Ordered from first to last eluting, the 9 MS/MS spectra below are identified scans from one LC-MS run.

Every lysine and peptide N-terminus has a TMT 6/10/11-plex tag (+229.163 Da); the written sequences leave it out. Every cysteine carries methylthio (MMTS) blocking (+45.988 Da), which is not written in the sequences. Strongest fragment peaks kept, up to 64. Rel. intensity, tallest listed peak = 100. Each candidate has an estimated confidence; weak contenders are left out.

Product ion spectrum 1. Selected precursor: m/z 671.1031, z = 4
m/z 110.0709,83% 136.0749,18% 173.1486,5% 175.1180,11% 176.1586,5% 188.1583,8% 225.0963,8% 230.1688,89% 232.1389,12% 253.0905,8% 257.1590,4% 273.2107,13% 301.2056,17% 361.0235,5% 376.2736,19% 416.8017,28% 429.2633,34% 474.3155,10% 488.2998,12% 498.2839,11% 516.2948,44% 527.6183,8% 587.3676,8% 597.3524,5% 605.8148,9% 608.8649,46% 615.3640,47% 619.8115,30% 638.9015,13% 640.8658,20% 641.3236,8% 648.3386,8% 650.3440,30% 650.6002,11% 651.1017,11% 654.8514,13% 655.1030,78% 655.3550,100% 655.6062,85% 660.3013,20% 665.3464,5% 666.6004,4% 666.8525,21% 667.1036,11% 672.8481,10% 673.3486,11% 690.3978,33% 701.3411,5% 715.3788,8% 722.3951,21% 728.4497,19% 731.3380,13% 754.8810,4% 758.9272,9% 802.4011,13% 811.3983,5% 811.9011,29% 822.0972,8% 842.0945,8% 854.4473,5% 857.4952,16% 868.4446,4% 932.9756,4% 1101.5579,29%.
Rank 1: AQSVLEEDHYGM[+15.9949]EDVKK
Assignment confidence: almost certain
Molecular formula: C108[13C]12H192N25[15N]3O38S
Intensity explained: 76%
Order not fixed by the main ion series: E7-D8, G11-E13, V15-K16
Peak annotations: [(376.2736, "y1"), (416.8017, "y3++"), (474.3155, "y4++"), (640.8658, "y7++"), (722.3951, "y8++"), (527.6183, "y9+++"), (301.2056, "b1"), (429.2633, "b2"), (516.2948, "b3"), (615.3640, "b4"), (728.4497, "b5"), (857.4952, "b6"), (1101.5579, "b8"), (619.8115, "b9++"), (701.3411, "b10++"), (608.8649, "y7-CH4SO++"), (690.3978, "y8-CH4SO++"), (498.2839, "b3-H2O"), (597.3524, "b4-H2O"), (273.2107, "a1"), (488.2998, "a3"), (587.3676, "a4"), (655.1030, "p-CH4SO++++"), (666.6004, "p-H2O++++"), (666.8525, "p-NH3++++"), (225.0963, "DH-CO internal"), (253.0905, "DH internal"), (110.0709, "H immonium"), (136.0749, "Y immonium"), (230.1688, "cleaved tag"), (655.3550, "p-CH4SO++++ isotope"), (655.6062, "p-CH4SO++++ 2nd isotope"), (667.1036, "p-NH3++++ isotope")]

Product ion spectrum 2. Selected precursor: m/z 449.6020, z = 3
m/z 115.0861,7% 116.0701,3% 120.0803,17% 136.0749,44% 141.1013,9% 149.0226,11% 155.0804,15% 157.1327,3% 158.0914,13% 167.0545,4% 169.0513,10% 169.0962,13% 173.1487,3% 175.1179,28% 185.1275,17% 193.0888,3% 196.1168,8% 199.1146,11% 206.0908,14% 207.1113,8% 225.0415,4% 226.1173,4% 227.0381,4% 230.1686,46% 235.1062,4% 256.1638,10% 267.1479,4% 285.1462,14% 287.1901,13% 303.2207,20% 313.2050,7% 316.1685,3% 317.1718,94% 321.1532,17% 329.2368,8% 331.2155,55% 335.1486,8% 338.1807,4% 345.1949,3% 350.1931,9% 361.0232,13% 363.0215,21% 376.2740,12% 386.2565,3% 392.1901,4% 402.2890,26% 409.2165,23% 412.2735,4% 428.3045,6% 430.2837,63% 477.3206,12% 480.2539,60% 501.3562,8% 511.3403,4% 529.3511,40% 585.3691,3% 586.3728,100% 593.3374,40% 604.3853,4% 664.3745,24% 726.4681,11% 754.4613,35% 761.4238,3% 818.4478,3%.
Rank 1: TVVGPALAAYR
Assignment confidence: almost certain
Molecular formula: C59[13C]4H104N15[15N]O16
Intensity explained: 69%
Order not fixed by the main ion series: none
Peak annotations: [(175.1179, "y1"), (338.1807, "y2"), (409.2165, "y3"), (480.2539, "y4"), (593.3374, "y5"), (664.3745, "y6"), (761.4238, "y7"), (818.4478, "y8"), (331.2155, "b1"), (430.2837, "b2"), (529.3511, "b3"), (586.3728, "b4"), (754.4613, "b6"), (158.0914, "y1-NH3"), (321.1532, "y2-NH3"), (392.1901, "y3-NH3"), (412.2735, "b2-H2O"), (511.3403, "b3-H2O"), (303.2207, "a1"), (402.2890, "a2"), (501.3562, "a3"), (726.4681, "a6"), (141.1013, "PA-CO internal"), (155.0804, "GP internal"), (157.1327, "AL-CO internal"), (169.0962, "PA internal"), (185.1275, "AL internal"), (207.1113, "AY-CO internal"), (226.1173, "GPA internal"), (235.1062, "AY internal"), (256.1638, "VVG internal"), (136.0749, "Y immonium"), (230.1686, "cleaved tag")]

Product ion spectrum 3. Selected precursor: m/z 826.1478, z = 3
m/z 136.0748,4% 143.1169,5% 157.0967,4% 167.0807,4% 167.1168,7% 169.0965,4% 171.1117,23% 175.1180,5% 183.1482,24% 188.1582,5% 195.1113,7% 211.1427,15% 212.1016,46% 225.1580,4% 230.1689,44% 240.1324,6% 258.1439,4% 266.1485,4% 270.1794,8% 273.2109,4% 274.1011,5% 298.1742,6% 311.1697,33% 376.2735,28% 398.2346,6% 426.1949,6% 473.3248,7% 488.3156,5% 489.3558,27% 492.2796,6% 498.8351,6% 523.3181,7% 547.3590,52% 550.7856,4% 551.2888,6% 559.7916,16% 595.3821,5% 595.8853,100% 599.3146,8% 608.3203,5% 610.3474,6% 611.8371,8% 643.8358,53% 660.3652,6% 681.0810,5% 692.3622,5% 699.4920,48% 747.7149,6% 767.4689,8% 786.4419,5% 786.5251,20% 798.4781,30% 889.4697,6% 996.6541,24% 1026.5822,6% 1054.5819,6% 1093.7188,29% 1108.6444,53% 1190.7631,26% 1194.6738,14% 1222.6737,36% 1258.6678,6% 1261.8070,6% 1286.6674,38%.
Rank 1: RM[+15.9949]ASPAATSPAPPPISPIIK
Assignment confidence: highly likely
Molecular formula: C106[13C]8H192N26[15N]2O30S
Intensity explained: 66%
Order not fixed by the main ion series: R1-S9, P14-I15, P17-I18
Peak annotations: [(376.2735, "y1"), (489.3558, "y2"), (699.4920, "y4"), (786.5251, "y5"), (996.6541, "y7"), (498.8351, "y7++"), (1093.7188, "y8"), (547.3590, "y8++"), (1190.7631, "y9"), (595.8853, "y9++"), (1261.8070, "y10"), (559.7916, "b9++"), (608.3203, "b10++"), (1286.6674, "b11"), (643.8358, "b11++"), (692.3622, "b12++"), (889.4697, "b16++"), (1054.5819, "b9-CH4SO"), (550.7856, "b9-H2O++"), (599.3146, "b10-H2O++"), (1222.6737, "b11-CH4SO"), (1258.6678, "a11"), (167.1168, "PP-CO internal"), (169.0965, "PA internal"), (183.1482, "PI-CO internal"), (195.1113, "PP internal"), (211.1427, "PI internal"), (240.1324, "PAA internal"), (266.1485, "PAP internal"), (298.1742, "PIS internal"), (492.2796, "PPPIS internal"), (230.1689, "cleaved tag")]

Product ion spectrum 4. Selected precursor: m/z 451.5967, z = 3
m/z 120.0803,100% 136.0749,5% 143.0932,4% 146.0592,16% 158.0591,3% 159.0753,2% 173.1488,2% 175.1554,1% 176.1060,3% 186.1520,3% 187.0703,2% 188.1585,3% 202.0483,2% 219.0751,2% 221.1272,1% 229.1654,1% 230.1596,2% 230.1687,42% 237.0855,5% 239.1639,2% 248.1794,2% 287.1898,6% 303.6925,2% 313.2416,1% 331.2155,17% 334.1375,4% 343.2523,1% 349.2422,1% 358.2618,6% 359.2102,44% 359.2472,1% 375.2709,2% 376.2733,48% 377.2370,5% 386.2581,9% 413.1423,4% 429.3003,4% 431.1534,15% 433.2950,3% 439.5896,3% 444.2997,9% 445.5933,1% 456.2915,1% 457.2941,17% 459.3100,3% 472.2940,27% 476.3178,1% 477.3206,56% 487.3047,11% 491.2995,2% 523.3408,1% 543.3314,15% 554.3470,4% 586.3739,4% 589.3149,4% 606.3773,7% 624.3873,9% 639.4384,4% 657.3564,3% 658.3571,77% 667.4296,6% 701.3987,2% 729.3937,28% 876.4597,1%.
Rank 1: EIADAFTK
Assignment confidence: almost certain
Molecular formula: C56[13C]8H103N11[15N]2O18
Intensity explained: 76%
Order not fixed by the main ion series: none
Peak annotations: [(376.2733, "y1"), (477.3206, "y2"), (239.1639, "y2++"), (624.3873, "y3"), (359.2102, "b1"), (472.2940, "b2"), (543.3314, "b3"), (658.3571, "b4"), (729.3937, "b5"), (876.4597, "b6"), (358.2618, "y1-H2O"), (359.2472, "y1-NH3"), (459.3100, "y2-H2O"), (230.1596, "y2-H2O++"), (606.3773, "y3-H2O"), (303.6925, "y3-H2O++"), (331.2155, "a1"), (444.2997, "a2"), (701.3987, "a5"), (445.5933, "p-H2O+++"), (159.0753, "AD-CO internal"), (187.0703, "AD internal"), (334.1375, "DAF internal"), (120.0803, "F immonium"), (230.1687, "cleaved tag")]

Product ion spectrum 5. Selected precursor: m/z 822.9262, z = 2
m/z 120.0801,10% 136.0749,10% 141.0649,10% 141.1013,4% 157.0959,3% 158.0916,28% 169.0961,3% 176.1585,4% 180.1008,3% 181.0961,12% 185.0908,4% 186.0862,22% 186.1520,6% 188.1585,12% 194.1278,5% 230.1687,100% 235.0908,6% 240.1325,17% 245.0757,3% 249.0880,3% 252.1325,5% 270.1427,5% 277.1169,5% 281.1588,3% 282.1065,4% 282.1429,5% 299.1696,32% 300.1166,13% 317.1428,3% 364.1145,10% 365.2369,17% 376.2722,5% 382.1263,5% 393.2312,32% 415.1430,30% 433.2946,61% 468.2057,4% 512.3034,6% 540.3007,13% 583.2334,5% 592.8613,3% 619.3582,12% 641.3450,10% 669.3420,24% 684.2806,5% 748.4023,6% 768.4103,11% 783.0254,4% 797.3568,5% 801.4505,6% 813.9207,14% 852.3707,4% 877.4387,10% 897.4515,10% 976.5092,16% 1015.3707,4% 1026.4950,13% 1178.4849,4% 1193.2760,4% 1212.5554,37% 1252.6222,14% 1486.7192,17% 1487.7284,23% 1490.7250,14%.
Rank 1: YFEVEEADGK
Assignment confidence: almost certain
Molecular formula: C69[13C]8H115N13[15N]2O24
Intensity explained: 55%
Order not fixed by the main ion series: A7-D8
Peak annotations: [(376.2722, "y1"), (433.2946, "y2"), (619.3582, "y4"), (748.4023, "y5"), (877.4387, "y6"), (976.5092, "y7"), (1252.6222, "y9"), (393.2312, "b1"), (540.3007, "b2"), (669.3420, "b3"), (768.4103, "b4"), (897.4515, "b5"), (1026.4950, "b6"), (1212.5554, "b8"), (365.2369, "a1"), (512.3034, "a2"), (641.3450, "a3"), (813.9207, "p-H2O++"), (277.1169, "FE internal"), (120.0801, "F immonium"), (136.0749, "Y immonium"), (230.1687, "cleaved tag")]

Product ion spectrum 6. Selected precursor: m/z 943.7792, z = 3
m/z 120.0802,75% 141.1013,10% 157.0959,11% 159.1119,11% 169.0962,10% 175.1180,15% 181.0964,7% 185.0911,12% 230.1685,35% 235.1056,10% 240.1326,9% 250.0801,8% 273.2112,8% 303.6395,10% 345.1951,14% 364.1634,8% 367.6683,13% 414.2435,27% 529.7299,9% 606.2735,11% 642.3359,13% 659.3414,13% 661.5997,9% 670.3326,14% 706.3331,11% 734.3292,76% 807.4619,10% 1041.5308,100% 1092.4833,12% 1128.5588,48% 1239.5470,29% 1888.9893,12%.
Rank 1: DM[+15.9949]NQPSSSFFSVESPSPTSSAPAAR
Assignment confidence: highly likely
Molecular formula: C117[13C]4H186N31[15N]O44S
Intensity explained: 82%
Order not fixed by the main ion series: M2-N3, P5-S8, F10-E13, P15-T18, S19-A21, P22-A24
Peak annotations: [(175.1180, "y1"), (414.2435, "y4"), (659.3414, "y7"), (1041.5308, "y11"), (1128.5588, "y12"), (345.1951, "b1"), (606.2735, "b3"), (734.3292, "b4"), (1092.4833, "b8"), (1239.5470, "b9"), (670.3326, "b4-CH4SO"), (706.3331, "a4"), (141.1013, "AP-CO internal"), (157.0959, "PS-CO internal"), (169.0962, "AP internal"), (185.0911, "PS internal"), (235.1056, "SF internal"), (240.1326, "APA internal"), (120.0802, "F immonium"), (230.1685, "cleaved tag")]

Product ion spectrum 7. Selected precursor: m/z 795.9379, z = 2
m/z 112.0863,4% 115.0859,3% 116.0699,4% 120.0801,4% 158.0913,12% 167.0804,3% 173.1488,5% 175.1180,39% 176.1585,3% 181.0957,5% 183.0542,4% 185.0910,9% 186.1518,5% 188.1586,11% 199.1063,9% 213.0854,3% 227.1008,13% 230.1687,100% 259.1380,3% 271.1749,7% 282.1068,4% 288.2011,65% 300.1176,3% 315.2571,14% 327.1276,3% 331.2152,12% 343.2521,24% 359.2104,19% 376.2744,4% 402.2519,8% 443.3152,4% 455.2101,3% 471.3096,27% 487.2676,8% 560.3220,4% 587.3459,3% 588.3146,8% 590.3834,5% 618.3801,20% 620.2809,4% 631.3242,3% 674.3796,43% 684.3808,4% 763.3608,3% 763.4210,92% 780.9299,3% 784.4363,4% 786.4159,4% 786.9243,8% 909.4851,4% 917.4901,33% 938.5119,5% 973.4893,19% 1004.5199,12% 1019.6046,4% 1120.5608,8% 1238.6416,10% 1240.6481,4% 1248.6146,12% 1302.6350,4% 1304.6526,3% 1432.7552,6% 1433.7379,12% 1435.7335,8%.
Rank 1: LQFPSDSPTLTR
Assignment confidence: almost certain
Molecular formula: C68[13C]4H116N17[15N]O22
Intensity explained: 50%
Order not fixed by the main ion series: P4-D6, P8-T11
Peak annotations: [(175.1180, "y1"), (587.3459, "y5"), (674.3796, "y6"), (973.4893, "y9"), (1120.5608, "y10"), (1248.6146, "y11"), (343.2521, "b1"), (471.3096, "b2"), (618.3801, "b3"), (917.4901, "b6"), (1004.5199, "b7"), (158.0913, "y1-NH3"), (259.1380, "y2-NH3"), (315.2571, "a1"), (443.3152, "a2"), (590.3834, "a3"), (786.9243, "p-H2O++"), (282.1068, "PSD-H2O internal"), (300.1176, "PSD internal"), (112.0863, "R-NH3 immonium"), (120.0801, "F immonium"), (230.1687, "cleaved tag")]

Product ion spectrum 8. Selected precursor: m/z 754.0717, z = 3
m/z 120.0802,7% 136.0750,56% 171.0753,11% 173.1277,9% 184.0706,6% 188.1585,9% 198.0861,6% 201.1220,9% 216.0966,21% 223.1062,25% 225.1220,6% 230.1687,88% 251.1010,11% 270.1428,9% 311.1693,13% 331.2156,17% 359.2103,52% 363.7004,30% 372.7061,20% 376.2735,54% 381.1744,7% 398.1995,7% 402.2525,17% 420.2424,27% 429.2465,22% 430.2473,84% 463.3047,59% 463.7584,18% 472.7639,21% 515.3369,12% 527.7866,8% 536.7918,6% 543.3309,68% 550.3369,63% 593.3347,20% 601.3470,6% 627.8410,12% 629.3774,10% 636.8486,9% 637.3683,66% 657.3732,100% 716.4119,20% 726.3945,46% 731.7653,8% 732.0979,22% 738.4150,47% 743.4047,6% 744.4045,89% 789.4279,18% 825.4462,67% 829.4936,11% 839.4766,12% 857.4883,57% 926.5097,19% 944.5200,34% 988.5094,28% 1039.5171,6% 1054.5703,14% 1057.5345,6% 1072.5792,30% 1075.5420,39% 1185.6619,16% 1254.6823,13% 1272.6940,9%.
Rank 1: EALNSLSQLSYSTSSSK
Assignment confidence: almost certain
Molecular formula: C91[13C]8H164N22[15N]2O35
Intensity explained: 81%
Order not fixed by the main ion series: none
Peak annotations: [(376.2735, "y1"), (463.3047, "y2"), (550.3369, "y3"), (637.3683, "y4"), (738.4150, "y5"), (825.4462, "y6"), (988.5094, "y7"), (1075.5420, "y8"), (359.2103, "b1"), (430.2473, "b2"), (543.3309, "b3"), (657.3732, "b4"), (744.4045, "b5"), (857.4883, "b6"), (944.5200, "b7"), (1072.5792, "b8"), (1185.6619, "b9"), (1272.6940, "b10"), (1057.5345, "y8-H2O"), (726.3945, "b5-H2O"), (839.4766, "b6-H2O"), (926.5097, "b7-H2O"), (1054.5703, "b8-H2O"), (1254.6823, "b10-H2O"), (331.2156, "a1"), (402.2525, "a2"), (515.3369, "a3"), (629.3774, "a4"), (716.4119, "a5"), (829.4936, "a6"), (173.1277, "SL-CO internal"), (198.0861, "SQ-H2O internal"), (201.1220, "SL internal"), (216.0966, "SQ internal"), (223.1062, "SY-CO internal"), (251.1010, "SY internal"), (136.0750, "Y immonium"), (230.1687, "cleaved tag")]

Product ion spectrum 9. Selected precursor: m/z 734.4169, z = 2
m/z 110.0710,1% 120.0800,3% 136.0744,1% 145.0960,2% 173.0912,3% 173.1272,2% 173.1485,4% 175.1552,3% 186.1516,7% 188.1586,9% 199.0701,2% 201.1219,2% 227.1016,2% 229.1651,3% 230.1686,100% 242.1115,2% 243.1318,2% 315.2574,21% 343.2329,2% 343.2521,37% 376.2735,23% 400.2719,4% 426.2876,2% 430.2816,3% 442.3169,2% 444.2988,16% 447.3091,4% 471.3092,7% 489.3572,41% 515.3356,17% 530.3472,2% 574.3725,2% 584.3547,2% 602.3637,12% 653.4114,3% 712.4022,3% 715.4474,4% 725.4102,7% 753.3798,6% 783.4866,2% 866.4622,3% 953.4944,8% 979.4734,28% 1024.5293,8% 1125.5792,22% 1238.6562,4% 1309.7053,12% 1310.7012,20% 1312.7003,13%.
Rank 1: ITASLCDLK
Assignment confidence: almost certain
Molecular formula: C58[13C]8H116N12[15N]2O18S2
Intensity explained: 75%
Order not fixed by the main ion series: C6-D7
Peak annotations: [(376.2735, "y1"), (489.3572, "y2"), (753.3798, "y4"), (866.4622, "y5"), (953.4944, "y6"), (1024.5293, "y7"), (1125.5792, "y8"), (343.2521, "b1"), (444.2988, "b2"), (515.3356, "b3"), (602.3637, "b4"), (715.4474, "b5"), (979.4734, "b7"), (426.2876, "b2-H2O"), (584.3547, "b4-H2O"), (315.2574, "a1"), (574.3725, "a4"), (725.4102, "p-H2O++"), (145.0960, "TA-CO internal"), (173.0912, "TA internal"), (173.1272, "SL-CO internal"), (201.1219, "SL internal"), (230.1686, "cleaved tag")]

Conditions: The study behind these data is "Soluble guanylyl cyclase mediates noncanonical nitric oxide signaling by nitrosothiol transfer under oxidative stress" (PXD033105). The study covers Mus musculus and Rattus norvegicus. The protein sample was treated with trypsin for digestion. Mass spectrometer used: Q Exactive HF.